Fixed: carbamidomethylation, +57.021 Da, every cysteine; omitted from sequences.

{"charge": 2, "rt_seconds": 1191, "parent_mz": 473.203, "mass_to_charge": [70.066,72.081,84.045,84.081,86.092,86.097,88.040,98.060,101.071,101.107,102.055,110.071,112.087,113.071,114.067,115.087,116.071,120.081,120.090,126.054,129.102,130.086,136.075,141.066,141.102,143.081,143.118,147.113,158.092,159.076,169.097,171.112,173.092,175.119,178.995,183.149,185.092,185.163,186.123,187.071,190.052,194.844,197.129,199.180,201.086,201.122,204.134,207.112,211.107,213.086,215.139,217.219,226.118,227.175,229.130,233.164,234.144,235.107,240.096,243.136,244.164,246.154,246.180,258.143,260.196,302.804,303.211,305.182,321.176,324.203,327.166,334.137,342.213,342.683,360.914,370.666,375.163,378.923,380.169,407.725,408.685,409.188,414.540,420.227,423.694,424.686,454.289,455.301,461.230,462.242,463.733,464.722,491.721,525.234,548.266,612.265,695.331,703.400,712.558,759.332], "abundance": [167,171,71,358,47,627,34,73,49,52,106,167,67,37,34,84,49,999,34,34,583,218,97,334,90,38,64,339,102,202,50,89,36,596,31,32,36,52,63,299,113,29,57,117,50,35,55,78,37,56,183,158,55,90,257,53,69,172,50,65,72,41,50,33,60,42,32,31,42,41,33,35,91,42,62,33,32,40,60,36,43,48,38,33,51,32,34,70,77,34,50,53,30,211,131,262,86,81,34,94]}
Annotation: [(147.113, "y1 +K"), (234.144, "y2 +S"), (321.176, "y3 +S"), (525.234, "y5 +GM[Oxidation]"), (612.265, "y6 +S"), (759.332, "y7 +F"), (380.169, "y7++"), (187.071, "b2 +AD"), (334.137, "b3 +F"), (129.102, "y1-H2O"), (130.086, "y1-NH3"), (548.266, "y6-CH4SO"), (695.331, "y7-CH4SO"), (159.076, "a2"), (84.081, "imm K-NH3"), (88.040, "imm D"), (101.107, "imm K"), (120.081, "imm F")]
Candidate sequences:
- ADFSGM[Oxidation]SSK | 0.99
Modifications: oxidation on M6
Elemental formula: C38H60N10O16S
Cleavages seen: 6 of 8
Precursor neutral mass: 944.391 Da

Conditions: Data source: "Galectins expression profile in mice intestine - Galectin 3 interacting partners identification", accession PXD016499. The sample comes from Mus musculus. Jejunum enterocyte lysates (Triton X-100/NP40); lactose-agarose pull-down with on-bead trypsin/LysC digestion, or Gal3-His Ni-NTA pull-down, SDS-PAGE band, in-gel digestion, StageTip desalting; nanoLC-MS/MS on Q Exactive HF-X or Orbitrap Fusion. Sample details: strain: C57BL/6; material: jejunum enterocytes. Cleaved with trypsin. Note that fragmentation was by HCD.